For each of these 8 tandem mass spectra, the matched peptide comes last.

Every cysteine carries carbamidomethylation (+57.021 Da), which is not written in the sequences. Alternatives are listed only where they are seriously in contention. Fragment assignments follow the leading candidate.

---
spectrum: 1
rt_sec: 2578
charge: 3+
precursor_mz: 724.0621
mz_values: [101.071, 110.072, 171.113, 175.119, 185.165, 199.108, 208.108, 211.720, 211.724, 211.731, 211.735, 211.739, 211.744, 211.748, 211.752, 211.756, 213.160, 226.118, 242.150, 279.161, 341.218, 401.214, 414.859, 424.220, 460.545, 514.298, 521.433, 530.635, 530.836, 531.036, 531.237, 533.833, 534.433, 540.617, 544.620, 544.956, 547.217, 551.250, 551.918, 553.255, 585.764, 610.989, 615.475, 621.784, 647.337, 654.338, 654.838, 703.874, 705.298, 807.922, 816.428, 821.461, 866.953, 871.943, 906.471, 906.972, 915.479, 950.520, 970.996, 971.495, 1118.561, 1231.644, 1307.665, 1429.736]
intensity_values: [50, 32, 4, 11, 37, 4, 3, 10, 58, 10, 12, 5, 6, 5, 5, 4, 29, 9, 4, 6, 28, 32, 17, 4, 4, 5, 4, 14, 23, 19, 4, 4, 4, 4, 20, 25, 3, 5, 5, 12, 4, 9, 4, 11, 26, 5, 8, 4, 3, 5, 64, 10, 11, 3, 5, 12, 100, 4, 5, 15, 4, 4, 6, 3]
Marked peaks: {"y1 +R": 175.119, "y3 +PE": 401.214, "y4 +L": 514.298, "y7 +GHL": 821.461, "y11": 1307.665, "y11²⁺": 654.338, "y12²⁺ +V": 703.874, "y14²⁺ +PQ": 816.428, "y15²⁺ +T": 866.953, "y16²⁺ +P": 915.479, "b2 +VL": 213.160, "b3 +Q": 341.218, "y14-NH3²⁺": 807.922, "y16-H2O²⁺": 906.471, "y16-NH3²⁺": 906.972, "y17-NH3²⁺": 970.996, "a2": 185.165, "PT-CO internal": 171.113, "PT internal": 199.108, "QP internal": 226.118, "LQ internal": 242.150, "QPTP internal": 424.220, "Q immonium": 101.071, "H immonium": 110.072, "y11²⁺+i": 654.838}
Best hit: VLQPTPQVTQEQGHLLPER (secure, 99%)
PTMs: none | Source protein: Pinin (PNN, Q9H307) | Residues: 509-527 | Neutral mass: 2169.164 Da

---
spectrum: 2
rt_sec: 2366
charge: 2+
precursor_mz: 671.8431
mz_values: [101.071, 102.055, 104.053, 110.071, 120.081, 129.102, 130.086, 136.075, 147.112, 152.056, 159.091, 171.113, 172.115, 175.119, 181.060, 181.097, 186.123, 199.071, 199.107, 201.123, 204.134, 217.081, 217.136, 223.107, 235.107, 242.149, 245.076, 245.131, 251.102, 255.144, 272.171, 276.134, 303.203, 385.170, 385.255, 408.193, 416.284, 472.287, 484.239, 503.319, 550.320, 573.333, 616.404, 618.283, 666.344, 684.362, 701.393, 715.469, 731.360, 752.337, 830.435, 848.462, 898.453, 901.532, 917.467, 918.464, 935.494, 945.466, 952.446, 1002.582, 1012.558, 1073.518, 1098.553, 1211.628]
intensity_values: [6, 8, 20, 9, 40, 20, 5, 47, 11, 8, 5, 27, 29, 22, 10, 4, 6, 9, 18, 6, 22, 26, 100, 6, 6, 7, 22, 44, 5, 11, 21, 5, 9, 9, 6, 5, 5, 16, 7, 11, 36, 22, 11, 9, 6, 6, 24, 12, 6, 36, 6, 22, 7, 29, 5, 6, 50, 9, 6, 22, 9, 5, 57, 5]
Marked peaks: {"y1 +R": 175.119, "y2 +P": 272.171, "y3 +L": 385.255, "y4 +S": 472.287, "y5 +T": 573.333, "y6 +Q": 701.393, "y7 +F": 848.462, "y8 +S": 935.494, "y9 +Y": 1098.553, "b2 +ML": 245.131, "b3 +Y": 408.193, "y2-NH3": 255.144, "y6-NH3": 684.362, "y8-NH3": 918.464, "b6-H2O": 752.337, "a2": 217.136, "SL internal": 201.123, "YS-CO internal": 223.107, "SF internal": 235.107, "YS internal": 251.102, "FQ internal": 276.134, "Q immonium": 101.071, "M immonium": 104.053, "F immonium": 120.081, "Y immonium": 136.075}
Best hit: MLYSFQTSLPR (secure, 99%)
PTMs: none | Source protein: Carnitine O-palmitoyltransferase 1, liver isoform (CPT1A, P50416) | Residues: 163-173 | Neutral mass: 1341.672 Da

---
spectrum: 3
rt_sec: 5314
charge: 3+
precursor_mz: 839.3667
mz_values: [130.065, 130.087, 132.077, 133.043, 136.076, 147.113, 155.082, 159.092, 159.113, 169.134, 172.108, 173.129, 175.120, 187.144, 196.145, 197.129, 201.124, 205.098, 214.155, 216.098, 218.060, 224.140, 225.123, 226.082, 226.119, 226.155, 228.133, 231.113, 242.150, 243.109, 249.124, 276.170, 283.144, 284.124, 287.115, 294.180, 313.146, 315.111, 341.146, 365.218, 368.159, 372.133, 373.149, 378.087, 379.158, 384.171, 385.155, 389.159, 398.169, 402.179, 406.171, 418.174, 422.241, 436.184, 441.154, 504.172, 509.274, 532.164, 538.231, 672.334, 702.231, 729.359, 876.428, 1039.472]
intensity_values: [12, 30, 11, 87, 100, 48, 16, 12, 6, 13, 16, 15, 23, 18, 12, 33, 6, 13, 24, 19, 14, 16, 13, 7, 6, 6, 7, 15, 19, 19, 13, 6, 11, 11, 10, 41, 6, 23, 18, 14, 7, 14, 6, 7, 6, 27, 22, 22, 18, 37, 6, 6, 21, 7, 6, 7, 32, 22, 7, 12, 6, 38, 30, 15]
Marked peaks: {"y1 +K": 147.113, "y2 +F": 294.180, "y3 +A": 365.218, "y4 +G": 422.241, "y5 +S": 509.274, "y6 +Y": 672.334, "y7 +G": 729.359, "y8 +F": 876.428, "y9 +Y": 1039.472, "b2 +QL": 242.150, "b3 +C": 402.179, "y1-NH3": 130.087, "y2-H2O": 276.170, "b2-H2O": 224.140, "b2-NH3": 225.123, "b3-H2O": 384.171, "b3-NH3": 385.155, "a2": 214.155, "PG internal": 155.082, "FG internal": 205.098, "SGA internal": 216.098, "GC internal": 218.060, "LN internal": 228.133, "NQ internal": 243.109, "CPG internal": 315.111, "YFG internal": 368.159, "PGCG internal": 372.133, "CGC internal": 378.087, "YSGA internal": 379.158, "NQY internal": 406.171, "PGCGC internal": 532.164, "C(cam) immonium": 133.043, "Y immonium": 136.076}
Best hit: QLCPGCGCSTLNQYFGYSGAFK as its M+1 isotope (probable, 85%)
PTMs: only the fixed ones | Source protein: Serotransferrin (TF, P02787) | Residues: 191-212 | Neutral mass: 2515.078 Da (M+1 peak)

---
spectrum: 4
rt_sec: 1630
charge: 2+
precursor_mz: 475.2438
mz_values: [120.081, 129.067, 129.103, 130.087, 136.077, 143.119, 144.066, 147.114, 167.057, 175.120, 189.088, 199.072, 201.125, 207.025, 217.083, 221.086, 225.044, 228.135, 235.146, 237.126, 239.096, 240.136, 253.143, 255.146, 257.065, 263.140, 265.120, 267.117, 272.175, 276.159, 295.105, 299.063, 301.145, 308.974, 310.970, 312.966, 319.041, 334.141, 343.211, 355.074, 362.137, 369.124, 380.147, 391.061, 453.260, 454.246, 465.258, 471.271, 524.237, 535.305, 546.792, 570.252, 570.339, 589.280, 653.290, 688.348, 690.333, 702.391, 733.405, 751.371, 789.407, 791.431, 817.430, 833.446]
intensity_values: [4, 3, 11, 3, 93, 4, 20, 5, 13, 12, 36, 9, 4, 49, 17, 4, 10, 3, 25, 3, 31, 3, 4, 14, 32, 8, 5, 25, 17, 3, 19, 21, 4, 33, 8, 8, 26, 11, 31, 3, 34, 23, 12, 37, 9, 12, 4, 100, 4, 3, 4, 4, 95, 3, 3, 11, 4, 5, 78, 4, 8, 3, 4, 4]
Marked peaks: {"y1 +R": 175.120, "y2 +P": 272.175, "y3 +A": 343.211, "y4 +Q": 471.271, "y5 +V": 570.339, "y6 +Y": 733.405, "b2 +DT": 217.083, "b3 +Y": 380.147, "y2-NH3": 255.146, "y4-H2O": 453.260, "y4-NH3": 454.246, "y7-NH3": 817.430, "b2-H2O": 199.072, "b3-H2O": 362.137, "a2": 189.088, "VQ internal": 228.135, "YV-CO internal": 235.146, "TY-CO internal": 237.126, "YV internal": 263.140, "TY internal": 265.120, "Y immonium": 136.077}
Best hit: DTYVQAPR (secure, 99%)
PTMs: none | Source protein: Chondroitin sulfate glucuronyltransferase (CHPF2, Q9P2E5) | Residues: 184-191 | Neutral mass: 948.473 Da

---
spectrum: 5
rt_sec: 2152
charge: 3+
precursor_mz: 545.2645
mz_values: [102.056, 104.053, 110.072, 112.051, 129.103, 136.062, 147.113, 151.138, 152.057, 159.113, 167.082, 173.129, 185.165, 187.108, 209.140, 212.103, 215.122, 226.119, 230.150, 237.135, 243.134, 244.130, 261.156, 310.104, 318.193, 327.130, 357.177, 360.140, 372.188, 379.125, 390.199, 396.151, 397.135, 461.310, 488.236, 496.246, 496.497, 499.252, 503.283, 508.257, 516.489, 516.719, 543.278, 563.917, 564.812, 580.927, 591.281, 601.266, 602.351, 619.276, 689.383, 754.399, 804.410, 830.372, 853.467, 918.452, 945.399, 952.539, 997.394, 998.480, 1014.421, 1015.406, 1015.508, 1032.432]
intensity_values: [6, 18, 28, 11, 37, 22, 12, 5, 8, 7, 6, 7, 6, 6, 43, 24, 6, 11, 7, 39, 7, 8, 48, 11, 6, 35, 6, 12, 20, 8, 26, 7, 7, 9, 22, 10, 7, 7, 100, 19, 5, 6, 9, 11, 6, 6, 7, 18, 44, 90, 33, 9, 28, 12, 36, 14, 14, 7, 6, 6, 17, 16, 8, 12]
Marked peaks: {"y1 +K": 147.113, "y2 +N": 261.156, "y3 +E": 390.199, "y4 +L": 503.283, "y5 +V": 602.351, "y6 +S": 689.383, "y7 +D": 804.410, "y8 +N": 918.452, "y9 +P": 1015.508, "y9²⁺": 508.257, "b2 +KT": 230.150, "b4 +EE": 488.236, "b5 +M": 619.276, "b7 +PN": 830.372, "b8 +D": 945.399, "b9 +S": 1032.432, "b9²⁺": 516.719, "y1-H2O": 129.103, "y2-NH3": 244.130, "y3-H2O": 372.188, "y9-NH3": 998.480, "y9-H2O²⁺": 499.252, "b5-H2O": 601.266, "b9-H2O": 1014.421, "b9-NH3": 1015.406, "a5": 591.281, "SV-CO internal": 159.113, "SV internal": 187.108, "PN internal": 212.103, "LE internal": 243.134, "PND internal": 327.130, "LEN internal": 357.177, "TEE internal": 360.140, "E immonium": 102.056, "M immonium": 104.053}
Best hit: KTEEMPNDSVLENK (secure, 99%)
PTMs: none | Source protein: Nuclear autoantigenic sperm protein (NASP, P49321) | Residues: 489-502 | Neutral mass: 1632.772 Da

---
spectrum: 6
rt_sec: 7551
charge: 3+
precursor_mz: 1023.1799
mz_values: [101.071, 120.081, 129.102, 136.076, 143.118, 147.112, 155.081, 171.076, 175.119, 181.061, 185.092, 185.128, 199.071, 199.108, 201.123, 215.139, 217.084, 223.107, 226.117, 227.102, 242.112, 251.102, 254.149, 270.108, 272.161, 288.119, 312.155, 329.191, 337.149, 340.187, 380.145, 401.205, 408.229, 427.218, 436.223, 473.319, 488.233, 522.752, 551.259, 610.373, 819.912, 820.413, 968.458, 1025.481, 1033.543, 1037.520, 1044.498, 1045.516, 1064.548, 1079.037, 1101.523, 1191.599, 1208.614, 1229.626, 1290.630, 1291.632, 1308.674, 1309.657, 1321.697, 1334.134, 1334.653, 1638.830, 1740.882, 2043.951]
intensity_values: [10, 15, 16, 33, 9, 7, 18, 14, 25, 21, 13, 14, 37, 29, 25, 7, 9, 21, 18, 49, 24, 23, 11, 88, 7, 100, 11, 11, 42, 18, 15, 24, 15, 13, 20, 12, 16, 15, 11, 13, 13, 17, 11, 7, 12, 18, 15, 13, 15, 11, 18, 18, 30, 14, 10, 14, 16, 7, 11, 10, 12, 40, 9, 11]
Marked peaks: {"y1 +R": 175.119, "y4 +AVK": 473.319, "y5 +H": 610.373, "y10": 1208.614, "y11 +I": 1321.697, "y14 +PGY": 1638.830, "y14²⁺": 819.912, "y21²⁺": 1191.599, "y23²⁺ +PT": 1290.630, "y24²⁺ +S": 1334.134, "b2 +[Acetyl]-SS": 217.084, "b3 +A": 288.119, "b4 +I": 401.205, "b5 +S": 488.233, "b2-H2O": 199.071, "b3-H2O": 270.108, "PG internal": 155.081, "SP internal": 185.092, "AI internal": 185.128, "PT internal": 199.108, "IS internal": 201.123, "YS-CO internal": 223.107, "PE internal": 227.102, "YS internal": 251.102, "SAI-H2O internal": 254.149, "SAI internal": 272.161, "PEI internal": 340.187, "PEIS internal": 427.218, "F immonium": 120.081, "Y immonium": 136.076, "y14²⁺+i": 820.413}
Best hit: [Acetyl]-SSAISPTPEISSETPGYIYSSNFHAVKR (probable, 90%)
PTMs: acetylation on the N-terminus | Source protein: Sorbin and SH3 domain-containing protein 1 (SORBS1, Q9BX66) | Residues: 636-663 | Neutral mass: 3066.518 Da

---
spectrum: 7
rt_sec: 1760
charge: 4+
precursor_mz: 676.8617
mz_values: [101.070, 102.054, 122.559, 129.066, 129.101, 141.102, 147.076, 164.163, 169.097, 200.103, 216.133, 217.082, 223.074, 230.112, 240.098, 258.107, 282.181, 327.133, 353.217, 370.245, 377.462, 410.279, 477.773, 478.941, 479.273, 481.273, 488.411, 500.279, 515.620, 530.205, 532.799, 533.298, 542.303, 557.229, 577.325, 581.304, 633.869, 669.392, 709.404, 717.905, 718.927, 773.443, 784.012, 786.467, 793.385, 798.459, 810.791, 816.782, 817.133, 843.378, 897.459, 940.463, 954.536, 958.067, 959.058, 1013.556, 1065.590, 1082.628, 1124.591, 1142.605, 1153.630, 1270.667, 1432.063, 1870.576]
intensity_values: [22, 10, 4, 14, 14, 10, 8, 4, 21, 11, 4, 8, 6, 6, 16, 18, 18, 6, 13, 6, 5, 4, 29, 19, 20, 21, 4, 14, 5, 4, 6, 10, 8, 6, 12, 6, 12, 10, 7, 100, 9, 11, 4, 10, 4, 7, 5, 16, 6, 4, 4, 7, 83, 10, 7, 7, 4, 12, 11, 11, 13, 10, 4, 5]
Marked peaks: {"y4": 500.279, "y9": 954.536, "y9²⁺": 477.773, "y11 +AQ": 1153.630, "y11²⁺": 577.325, "y12²⁺ +L": 633.869, "y13²⁺ +A": 669.392, "y14²⁺ +P": 717.905, "y14³⁺": 478.941, "y21²⁺": 1065.590, "b2 +EQ": 258.107, "y10-H2O²⁺": 532.799, "y10-NH3²⁺": 533.298, "y14-NH3²⁺": 709.404, "y20-NH3²⁺": 1013.556, "b2-H2O": 240.098, "b3-H2O": 327.133, "b5-H2O": 557.229, "b23-H2O²⁺": 1142.605, "a1": 102.054, "a2": 230.112, "PA-CO internal": 141.102, "PA internal": 169.097, "AQ internal": 200.103, "SK internal": 216.133, "SE internal": 217.082, "PAL internal": 282.181, "PALA internal": 353.217, "KPAL internal": 410.279, "Q immonium": 101.070, "y14³⁺+i": 479.273}
Best hit: EQSETSKPALAQPALAQPASAKPVER (probable, 90%)
PTMs: none | Source protein: Nebulin (NEB, P20929) | Residues: 43-68 | Neutral mass: 2703.418 Da

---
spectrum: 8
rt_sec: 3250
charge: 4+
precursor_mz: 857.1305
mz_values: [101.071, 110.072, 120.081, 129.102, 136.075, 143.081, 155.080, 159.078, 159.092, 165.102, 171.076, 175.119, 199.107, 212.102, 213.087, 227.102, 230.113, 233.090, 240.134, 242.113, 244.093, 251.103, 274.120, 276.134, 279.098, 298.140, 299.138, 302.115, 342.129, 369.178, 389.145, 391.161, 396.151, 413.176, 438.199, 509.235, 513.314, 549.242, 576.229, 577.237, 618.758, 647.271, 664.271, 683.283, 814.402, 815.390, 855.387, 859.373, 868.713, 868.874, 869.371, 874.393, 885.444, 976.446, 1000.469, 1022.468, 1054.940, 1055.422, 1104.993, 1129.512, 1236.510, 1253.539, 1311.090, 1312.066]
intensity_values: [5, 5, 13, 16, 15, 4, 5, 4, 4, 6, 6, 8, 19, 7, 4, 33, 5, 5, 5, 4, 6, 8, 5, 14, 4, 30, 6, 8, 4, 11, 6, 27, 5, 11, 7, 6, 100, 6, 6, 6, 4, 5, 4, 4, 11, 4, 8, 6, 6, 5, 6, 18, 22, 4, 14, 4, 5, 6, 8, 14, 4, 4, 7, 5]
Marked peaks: {"y1 +R": 175.119, "y5": 513.314, "y8 +GED": 814.402, "y9 +A": 885.444, "y10 +N[Deamidated]": 1000.469, "y11 +E": 1129.512, "y21²⁺": 1104.993, "y26²⁺": 1311.090, "y26³⁺": 874.393, "b2 +YD": 279.098, "b5 +PEA": 576.229, "b6 +A": 647.271, "a2": 251.103, "AA internal": 143.081, "PG internal": 155.080, "AS internal": 159.078, "PE-CO internal": 199.107, "NP internal": 212.102, "DP internal": 213.087, "PE internal": 227.102, "AAS internal": 230.113, "PGS internal": 242.113, "N[Deamidated]AG internal": 244.093, "PEA internal": 298.140, "PGSG internal": 299.138, "DPE internal": 342.129, "PEAA internal": 369.178, "PGSGN internal": 413.176, "Q immonium": 101.071, "H immonium": 110.072, "Y immonium": 136.075}
Best hit: YDPEAASAPGSGNPCHEASAAQKEN[Deamidated]AGEDPGLAR (probable, 90%)
PTMs: deamidation on N25 | Source protein: Dermcidin (DCD, P81605) | Residues: 20-53 | Neutral mass: 3424.493 Da

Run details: The sample analysed here came from Homo sapiens. MS/MS fragmentation: HCD.